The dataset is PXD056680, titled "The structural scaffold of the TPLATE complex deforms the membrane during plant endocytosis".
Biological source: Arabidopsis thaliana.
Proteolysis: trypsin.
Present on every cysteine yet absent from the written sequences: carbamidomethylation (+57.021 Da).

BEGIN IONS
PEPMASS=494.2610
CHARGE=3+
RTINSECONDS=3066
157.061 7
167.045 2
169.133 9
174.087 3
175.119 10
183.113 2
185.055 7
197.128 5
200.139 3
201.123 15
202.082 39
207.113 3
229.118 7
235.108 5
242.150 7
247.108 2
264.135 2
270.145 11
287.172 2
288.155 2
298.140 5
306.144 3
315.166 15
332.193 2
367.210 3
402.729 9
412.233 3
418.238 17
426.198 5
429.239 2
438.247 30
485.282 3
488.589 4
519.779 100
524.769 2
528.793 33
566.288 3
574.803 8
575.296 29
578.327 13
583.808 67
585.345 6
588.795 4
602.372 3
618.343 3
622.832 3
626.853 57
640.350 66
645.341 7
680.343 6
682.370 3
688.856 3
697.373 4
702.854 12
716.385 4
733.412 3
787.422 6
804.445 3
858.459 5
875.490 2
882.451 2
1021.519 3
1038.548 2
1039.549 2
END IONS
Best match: SNLQYAAMSALRR 99%
Mods: none
Precursor mass error: -0.3 ppm
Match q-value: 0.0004
Neutral mass: 1479.761 Da
Stretches of unproven order: S9-R12
Labelled peaks:
175.12	y1
602.37	y5
733.41	y6
367.21	y6 2+
804.45	y7
402.73	y7 2+
875.49	y8
438.25	y8 2+
1038.55	y9
519.78	y9 2+
583.81	y10 2+
640.35	y11 2+
697.37	y12 2+
202.08	b2
315.17	b3
585.35	y5-NH3
716.39	y6-NH3
787.42	y7-NH3
858.46	y8-NH3
429.24	y8-H2O 2+
1021.52	y9-NH3
574.80	y10-H2O 2+
575.30	y10-NH3 2+
688.86	y12-NH3 2+
185.06	b2-NH3
298.14	b3-NH3
426.20	b4-NH3
174.09	a2
287.17	a3
488.59	parent-NH3 3+
207.11	int YA-CO
235.11	int YA
242.15	int LQ
306.14	int YAA
1039.55	y9 isotope